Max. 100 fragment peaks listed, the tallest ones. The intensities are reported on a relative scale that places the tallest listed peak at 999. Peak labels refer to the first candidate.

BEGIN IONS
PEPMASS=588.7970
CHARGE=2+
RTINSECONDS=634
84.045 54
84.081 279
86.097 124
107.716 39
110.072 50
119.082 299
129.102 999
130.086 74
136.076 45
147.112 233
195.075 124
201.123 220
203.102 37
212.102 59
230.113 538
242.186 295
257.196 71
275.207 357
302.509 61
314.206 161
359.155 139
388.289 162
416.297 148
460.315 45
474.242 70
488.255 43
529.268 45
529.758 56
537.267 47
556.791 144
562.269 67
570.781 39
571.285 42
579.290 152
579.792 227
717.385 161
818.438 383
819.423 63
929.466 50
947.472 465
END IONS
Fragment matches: 84.045: immonium E-H2O, 84.081: immonium K-NH3, 86.097: immonium L/I, 129.102: y1-H2O, 130.086: y1-NH3, 147.112: y1, 212.102: b2-H2O, 230.113: b2, 359.155: b3, 416.297: y3, 474.242: y8²⁺, 529.268: y9-H2O²⁺, 529.758: y9-NH3²⁺, 579.792: precursor-H2O²⁺, 717.385: y6, 818.438: y7, 929.466: y8-H2O, 947.472: y8
ID: TQETGEDLRK
Confidence in the match: near certain
Modifications: none; Molecular formula: C47H81N15O20; Calculated mass: 1175.5782 Da; Intensity explained: 62%; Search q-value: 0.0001; Source protein: Signal transducer and activator of transcription (100121885, A0A7M7QWY5); Protein positions: 160-169; Neutral mass: 1175.579 Da

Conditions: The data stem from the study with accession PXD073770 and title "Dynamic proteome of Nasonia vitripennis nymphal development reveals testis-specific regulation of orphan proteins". The biological material was derived from Nasonia vitripennis. Peptides were generated by digestion with trypsin. Data were collected on Q Exactive HF.